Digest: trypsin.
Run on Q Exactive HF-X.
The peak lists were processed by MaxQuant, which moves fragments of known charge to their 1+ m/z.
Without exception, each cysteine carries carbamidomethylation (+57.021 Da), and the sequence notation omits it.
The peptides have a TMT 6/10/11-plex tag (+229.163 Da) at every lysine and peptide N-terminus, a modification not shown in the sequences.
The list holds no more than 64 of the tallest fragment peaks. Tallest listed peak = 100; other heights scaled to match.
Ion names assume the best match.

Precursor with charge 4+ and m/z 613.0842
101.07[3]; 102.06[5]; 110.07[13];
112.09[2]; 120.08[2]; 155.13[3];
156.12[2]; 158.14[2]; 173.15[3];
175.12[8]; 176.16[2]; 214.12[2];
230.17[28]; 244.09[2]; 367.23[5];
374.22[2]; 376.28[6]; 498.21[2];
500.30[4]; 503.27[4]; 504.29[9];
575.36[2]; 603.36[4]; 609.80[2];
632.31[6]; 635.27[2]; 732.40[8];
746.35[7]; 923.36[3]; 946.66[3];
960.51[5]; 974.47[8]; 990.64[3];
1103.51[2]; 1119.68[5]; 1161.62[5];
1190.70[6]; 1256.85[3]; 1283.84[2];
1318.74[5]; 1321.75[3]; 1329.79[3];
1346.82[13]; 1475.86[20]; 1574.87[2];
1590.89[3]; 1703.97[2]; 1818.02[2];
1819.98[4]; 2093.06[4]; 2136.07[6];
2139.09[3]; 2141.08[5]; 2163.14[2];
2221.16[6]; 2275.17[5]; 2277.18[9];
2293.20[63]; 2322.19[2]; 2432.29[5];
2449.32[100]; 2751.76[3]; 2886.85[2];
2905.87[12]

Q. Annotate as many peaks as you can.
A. y1 = 376.28, y4 = 990.64, y5 = 1119.68, y7 = 1346.82, y8 = 1475.86, y9 = 1590.89, y10 = 1703.97, y11 = 1818.02, y14 = 2163.14, b2 = 374.22, b3 = 503.27, b4 = 632.31, b5 = 746.35, b7 = 974.47, b8 = 1103.51, y7-NH3 = 1329.79, p = 2449.32, Imm-Q = 101.07, Imm-E = 102.06, Imm-R-NH3 = 112.09, cleaved tag = 230.17

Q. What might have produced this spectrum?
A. GSEENLDEAREQKEK
Posterior probability: 0.99
Alternative assignments: none found

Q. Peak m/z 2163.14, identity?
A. The peak at m/z 2163.14 is assigned to y14, which represents the last 14 residues (SEENLDEAREQKEK), charge 1+.

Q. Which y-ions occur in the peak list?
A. y1, y4, y5, y7, y8, y9, y10, y11 and y14.

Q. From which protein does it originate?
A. Alpha-adducin (ADD1, P35611), residues 585 to 599.